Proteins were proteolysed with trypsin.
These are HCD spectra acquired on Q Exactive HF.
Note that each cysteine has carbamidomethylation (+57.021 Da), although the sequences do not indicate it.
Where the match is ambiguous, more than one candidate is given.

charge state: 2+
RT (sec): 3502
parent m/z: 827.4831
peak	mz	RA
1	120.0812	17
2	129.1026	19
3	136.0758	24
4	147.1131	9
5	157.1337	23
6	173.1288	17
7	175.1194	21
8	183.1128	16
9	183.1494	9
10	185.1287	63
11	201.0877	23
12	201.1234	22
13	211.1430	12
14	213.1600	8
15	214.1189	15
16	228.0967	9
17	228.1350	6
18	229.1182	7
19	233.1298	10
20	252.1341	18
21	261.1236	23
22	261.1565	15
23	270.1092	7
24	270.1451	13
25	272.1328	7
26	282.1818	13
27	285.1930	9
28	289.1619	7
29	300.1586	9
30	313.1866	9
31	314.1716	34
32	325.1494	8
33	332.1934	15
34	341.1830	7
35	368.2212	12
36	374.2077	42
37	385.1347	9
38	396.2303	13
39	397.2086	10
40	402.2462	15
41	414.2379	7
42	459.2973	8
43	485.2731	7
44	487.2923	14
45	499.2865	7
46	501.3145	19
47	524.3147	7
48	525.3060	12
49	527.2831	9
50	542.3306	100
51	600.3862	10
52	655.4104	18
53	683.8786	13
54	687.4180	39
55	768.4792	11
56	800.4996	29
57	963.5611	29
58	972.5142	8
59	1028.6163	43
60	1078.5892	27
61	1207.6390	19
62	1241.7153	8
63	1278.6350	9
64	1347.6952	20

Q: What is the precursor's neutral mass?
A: In daltons, 1652.952, from (m/z − 1.00728) × 2.

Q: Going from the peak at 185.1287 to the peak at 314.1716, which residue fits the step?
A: gap=129.0429; residue=glutamate (E); residue mass=129.0426

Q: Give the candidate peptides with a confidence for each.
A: IAEVGGVPYLLPLANK (very high)

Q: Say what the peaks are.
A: 542.33 is y5 | 185.13 is b2 | 1028.62 is y9 | 374.21 is PYL internal | 314.17 is b3 | 136.08 is imm Y | 157.13 is a2 | 129.10 is y1-H2O | 655.41 is y6 | 332.19 is y3 | 214.12 is VGG internal | 261.16 is y2 | 487.29 is PYLL internal | 282.18 is PLA internal | 525.31 is y5-NH3 | 300.16 is AEV internal | 313.19 is VGGV internal | 147.11 is y1 | 527.28 is b6 | 499.29 is a6

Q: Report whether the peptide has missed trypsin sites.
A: Zero missed sites.

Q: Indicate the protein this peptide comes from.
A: Chromosome 11 open reading frame 54 (CD1H11orf54, A0ABI7XIT2), residues 42 to 57.